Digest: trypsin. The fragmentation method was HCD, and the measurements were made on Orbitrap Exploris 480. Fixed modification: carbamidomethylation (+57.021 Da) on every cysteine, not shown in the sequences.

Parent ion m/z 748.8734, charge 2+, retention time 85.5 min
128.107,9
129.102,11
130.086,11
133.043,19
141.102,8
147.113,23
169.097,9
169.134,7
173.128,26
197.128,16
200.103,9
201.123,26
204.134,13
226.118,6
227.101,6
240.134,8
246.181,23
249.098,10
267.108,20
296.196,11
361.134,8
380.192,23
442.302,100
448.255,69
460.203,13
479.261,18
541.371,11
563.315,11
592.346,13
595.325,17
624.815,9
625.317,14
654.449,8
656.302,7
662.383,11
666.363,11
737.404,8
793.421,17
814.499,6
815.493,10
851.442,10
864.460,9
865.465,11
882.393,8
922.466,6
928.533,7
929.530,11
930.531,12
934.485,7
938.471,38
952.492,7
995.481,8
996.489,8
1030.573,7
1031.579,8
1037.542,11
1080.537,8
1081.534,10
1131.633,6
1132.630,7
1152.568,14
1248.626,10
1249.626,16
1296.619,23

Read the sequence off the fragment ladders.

The precursor, m/z 748.8734 with charge state 2+, has neutral mass 1495.732 Da.

Stepping through the y ions from the C-terminus, beginning from water plus a proton (19.018):
y1 147.113: +128.095 = K
y2 204.134: +57.021 = G
y4 448.255: +244.121 = a gap (could be F + P, or L/I + M, in either order)
y5 595.325: +147.070 = F
y6 666.363: +71.038 = A
y7 737.404: +71.041 = A
y8 851.442: +114.038 = N
y9 938.471: +87.029 = S
y10 1037.542: +99.071 = V
y11 1152.568: +115.026 = D
y13 1296.619: +144.051 = a gap (could be G + S, in either order)
Subtracting the last y ion from MH+: 200.12 = a gap (could be L/I + S, or T + V, in either order)

b ladder as read from the N-terminus, with a proton (1.007) as the base:
b2 201.123: +200.116 = a gap (could be L/I + S, or T + V, in either order)
b(n) 460.203: +259.080 = a gap (could be C(+57.02) + V, or M + Q, in either order)

These singly charged ions give only part of the sequence: (200.116 Da)(144.051 Da)DVSNAAF(244.121 Da)GK.

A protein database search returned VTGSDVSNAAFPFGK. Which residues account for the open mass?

200.116 = VT (calculated 200.116)
144.051 = GS (calculated 144.053)
244.121 = PF (calculated 244.121)
Peptide mass: 1495.731 Da (calculated).

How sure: confident
Matched peaks:
m/z 129.102: y1-H2O
m/z 130.086: y1-NH3
m/z 147.113: y1
m/z 173.128: a2
m/z 201.123: b2
m/z 204.134: y2
m/z 240.134: b3-H2O
m/z 361.134: internal TGSD
m/z 448.255: y4
m/z 460.203: b5
m/z 595.325: y5
m/z 666.363: y6
m/z 737.404: y7
m/z 851.442: y8
m/z 938.471: y9
m/z 1037.542: y10
m/z 1152.568: y11
m/z 1296.619: y13
Looks chimeric with: EHLVISNASCTTNCLVPVVK, 3+, precursor 747.72. Ions: y2 246.181, b2 267.108, b3 380.192, y4 442.302, b4 479.261, y5 541.371, b5 592.346, b7 793.421, b8 864.460, y8 928.533